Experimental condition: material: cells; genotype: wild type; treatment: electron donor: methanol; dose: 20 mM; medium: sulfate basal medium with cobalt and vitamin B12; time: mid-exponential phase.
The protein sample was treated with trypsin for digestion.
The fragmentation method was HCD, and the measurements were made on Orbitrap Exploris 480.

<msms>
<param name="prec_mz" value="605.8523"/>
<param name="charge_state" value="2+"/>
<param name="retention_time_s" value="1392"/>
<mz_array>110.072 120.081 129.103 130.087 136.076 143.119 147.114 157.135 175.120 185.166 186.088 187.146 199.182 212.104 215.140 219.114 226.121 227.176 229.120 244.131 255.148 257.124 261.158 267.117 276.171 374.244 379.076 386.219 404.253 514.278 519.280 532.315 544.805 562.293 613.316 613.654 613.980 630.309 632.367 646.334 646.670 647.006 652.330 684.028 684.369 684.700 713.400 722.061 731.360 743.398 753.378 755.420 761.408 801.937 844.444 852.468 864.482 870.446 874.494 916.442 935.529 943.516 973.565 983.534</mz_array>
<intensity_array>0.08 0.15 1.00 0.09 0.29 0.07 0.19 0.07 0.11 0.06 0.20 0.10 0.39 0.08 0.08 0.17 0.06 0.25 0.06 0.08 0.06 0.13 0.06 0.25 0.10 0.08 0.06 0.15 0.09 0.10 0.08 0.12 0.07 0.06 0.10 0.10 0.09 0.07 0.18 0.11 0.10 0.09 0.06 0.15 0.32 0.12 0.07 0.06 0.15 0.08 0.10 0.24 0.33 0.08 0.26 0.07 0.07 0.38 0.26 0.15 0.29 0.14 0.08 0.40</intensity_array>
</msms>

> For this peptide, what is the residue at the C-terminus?
Lysine, i.e. K.

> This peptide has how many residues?
10 residues long.

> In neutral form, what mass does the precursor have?
A neutral mass of 1209.690 Da follows from (m/z − 1.00728) × 2.

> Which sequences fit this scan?
FKAEVYVLNK (99%)

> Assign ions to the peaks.
120.081 = Imm-F, 129.103 = y1-H2O, 130.087 = y1-NH3, 136.076 = Imm-Y, 147.114 = y1, 244.131 = y2-NH3, 261.158 = y2, 276.171 = b2, 374.244 = y3, 532.315 = y9 2+, 864.482 = y7, 935.529 = y8